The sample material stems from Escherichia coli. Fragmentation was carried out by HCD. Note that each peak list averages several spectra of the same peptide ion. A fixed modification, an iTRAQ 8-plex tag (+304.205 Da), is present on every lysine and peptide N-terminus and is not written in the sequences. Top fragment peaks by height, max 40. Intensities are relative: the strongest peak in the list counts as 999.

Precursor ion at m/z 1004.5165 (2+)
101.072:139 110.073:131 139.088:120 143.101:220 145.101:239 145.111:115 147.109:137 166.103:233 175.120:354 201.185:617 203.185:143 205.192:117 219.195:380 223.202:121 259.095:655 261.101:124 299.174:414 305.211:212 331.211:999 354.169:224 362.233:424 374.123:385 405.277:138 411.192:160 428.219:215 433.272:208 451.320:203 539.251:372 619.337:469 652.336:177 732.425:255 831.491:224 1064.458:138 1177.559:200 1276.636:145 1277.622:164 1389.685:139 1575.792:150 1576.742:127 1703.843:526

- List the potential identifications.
  GAGEIVLNMMNQDGVR (high)

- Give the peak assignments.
  101.072 → immonium Q
175.120 → y1
305.211 → intact tag
331.211 → y3
362.233 → b1
405.277 → a2
428.219 → y4-H2O
433.272 → b2
619.337 → b4
732.425 → b5
831.491 → b6
1064.458 → y9
1177.559 → y10
1276.636 → y11
1277.622 → y11 M+1
1389.685 → y12
1575.792 → y14

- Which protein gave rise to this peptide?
  Imidazole glycerol phosphate synthase subunit HisF (hisF, P60664), residues 170 to 185.